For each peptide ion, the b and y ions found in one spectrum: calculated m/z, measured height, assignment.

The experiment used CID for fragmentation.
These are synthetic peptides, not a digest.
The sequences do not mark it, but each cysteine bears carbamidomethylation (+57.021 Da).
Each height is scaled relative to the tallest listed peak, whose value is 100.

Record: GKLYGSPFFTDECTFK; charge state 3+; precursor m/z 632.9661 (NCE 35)
186.124 7 b2
198.118 1 y3²⁺
260.150 1 b5²⁺
278.133 1 y4²⁺
294.181 11 y2
299.208 6 b3
303.666 1 b6²⁺
342.655 2 y5²⁺
352.192 6 b7²⁺
395.229 11 y3
400.168 9 y6²⁺
425.727 17 b8²⁺
450.692 46 y7²⁺
462.271 26 b4
519.293 9 b5
524.226 54 y8²⁺
549.785 33 b10²⁺
555.260 29 y4
606.325 45 b6
607.298 63 b11²⁺
646.287 38 y10²⁺
671.819 24 b12²⁺
684.302 44 y5
689.803 6 y11²⁺
703.377 6 b7
718.314 26 y12²⁺
751.835 7 b13²⁺
799.329 91 y6
802.359 17 b14²⁺
850.446 73 b8
856.387 11 y14²⁺
875.893 34 b15²⁺
900.377 100 y7
920.435 2 y15²⁺
997.514 33 b9
1047.445 28 y8
1098.562 5 b10
1194.514 2 y9
1213.589 1 b11
1291.566 1 y10
1342.631 1 b12
1435.620 1 y12

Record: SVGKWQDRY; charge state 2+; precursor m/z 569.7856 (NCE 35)
182.081 1 y1
187.108 5 b2
244.129 1 b3
291.138 1 y4²⁺
338.182 23 y2
372.224 6 b4
384.177 1 y5²⁺
401.198 1 b7²⁺
448.225 13 y6²⁺
453.209 10 y3
476.735 100 y7²⁺
479.249 16 b8²⁺
526.270 6 y8²⁺
558.303 9 b5
581.268 24 y4
686.362 3 b6
767.347 85 y5
801.389 12 b7
895.442 3 y6
952.464 28 y7
957.490 1 b8
1051.532 1 y8

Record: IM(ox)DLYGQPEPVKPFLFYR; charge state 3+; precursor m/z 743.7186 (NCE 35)
243.129 1 y3²⁺
261.127 3 b2
299.671 1 y4²⁺
338.182 1 y2
373.205 1 y5²⁺
376.154 10 b3
421.732 1 y6²⁺
485.251 1 y3
485.779 1 y7²⁺
489.238 5 b4
535.313 1 y8²⁺
583.840 4 y9²⁺
598.335 1 y4
648.361 1 y10²⁺
652.301 4 b5
694.350 1 b12²⁺
696.887 11 y11²⁺
709.323 1 b6
745.403 1 y5
760.917 1 y12²⁺
789.427 23 y13²⁺
837.381 4 b7
842.456 6 y6
927.501 18 y15²⁺
934.434 1 b8
946.487 1 b16²⁺
970.551 1 y7
985.015 100 y16²⁺
1028.018 1 b17²⁺
1058.532 10 y17²⁺
1063.476 2 b9
1069.619 1 y8
1160.529 1 b10
1166.672 3 y9
1259.598 1 b11
1295.715 1 y10
1387.693 1 b12
1392.767 1 y11
1484.745 1 b13
1520.826 1 y12
1631.814 1 b14
1744.898 1 b15

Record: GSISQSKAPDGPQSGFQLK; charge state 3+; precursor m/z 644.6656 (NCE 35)
258.145 3 b3
260.197 2 y2
268.166 1 y4²⁺
340.192 1 y6²⁺
345.177 9 b4
380.203 1 b8²⁺
388.255 3 y3
404.222 1 y7²⁺
428.730 3 b9²⁺
452.748 22 y8²⁺
473.235 10 b5
481.259 14 y9²⁺
486.243 3 b10²⁺
514.754 3 b11²⁺
535.324 6 y4
560.267 6 b6
563.280 3 b12²⁺
587.299 49 y11²⁺
592.345 21 y5
622.817 12 y12²⁺
627.310 26 b13²⁺
670.826 5 b14²⁺
679.377 21 y6
686.865 22 y13²⁺
688.362 12 b7
699.336 2 b15²⁺
730.381 58 y14²⁺
759.400 28 b8
772.871 3 b16²⁺
794.410 28 y15²⁺
807.436 3 y7
836.900 6 b17²⁺
837.926 100 y16²⁺
856.452 1 b9
893.442 7 b18²⁺
894.468 6 y17²⁺
904.489 5 y8
937.984 1 y18²⁺
961.510 4 y9
971.479 5 b10
1028.501 8 b11
1076.537 2 y10
1125.553 1 b12
1173.590 2 y11
1244.627 1 y12
1372.722 1 y13